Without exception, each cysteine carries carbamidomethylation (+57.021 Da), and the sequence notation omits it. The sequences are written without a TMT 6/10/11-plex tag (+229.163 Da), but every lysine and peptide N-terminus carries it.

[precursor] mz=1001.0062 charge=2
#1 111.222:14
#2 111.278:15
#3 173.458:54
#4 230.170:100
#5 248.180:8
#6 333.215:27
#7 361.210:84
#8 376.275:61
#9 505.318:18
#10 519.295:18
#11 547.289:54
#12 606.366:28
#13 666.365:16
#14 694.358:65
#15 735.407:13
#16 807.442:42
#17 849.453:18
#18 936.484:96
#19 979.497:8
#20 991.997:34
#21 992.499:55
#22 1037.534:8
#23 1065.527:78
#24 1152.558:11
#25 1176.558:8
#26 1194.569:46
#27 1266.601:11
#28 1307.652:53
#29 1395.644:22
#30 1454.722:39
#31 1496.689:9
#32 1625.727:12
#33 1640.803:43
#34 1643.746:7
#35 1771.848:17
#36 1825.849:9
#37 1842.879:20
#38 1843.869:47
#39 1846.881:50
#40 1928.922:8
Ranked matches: {"MWFLEESNETEK": "99%"}
Modified residues: only the fixed ones
Chemical formula: C84[13C]8H139N17[15N]2O28S
Mass error: +0.6 ppm
Share of listed intensity explained: 81%
Bond coverage: 11 of 11
From protein: Intermembrane lipid transfer protein VPS13A (VPS13A, Q96RL7)
Position in protein: 1697-1708
Protein's organism: Homo sapiens
Ion assignments:
cleaved tag: 230.17
a1: 333.22
b1: 361.21
y1: 376.28
y2: 505.32
a2: 519.30
b2: 547.29
y3: 606.37
a3: 666.37
b3: 694.36
y4: 735.41
b4: 807.44
y5: 849.45
b5: 936.48
precursor-H2O++: 992.00
precursor-NH3++: 992.50
a6: 1037.53
b6: 1065.53
b7: 1152.56
y8-H2O: 1176.56
y8: 1194.57
b8: 1266.60
y9: 1307.65
b9: 1395.64
y10: 1454.72
b10: 1496.69
b11: 1625.73
y11: 1640.80

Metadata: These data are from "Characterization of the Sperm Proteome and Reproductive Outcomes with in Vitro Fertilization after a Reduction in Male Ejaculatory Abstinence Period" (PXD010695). The sample analysed here came from Homo sapiens. Recorded for this sample: material: sperm from semen; clinical group: normal. The proteins were cleaved with trypsin. The spectra come from Orbitrap Fusion, and fragmentation was by HCD.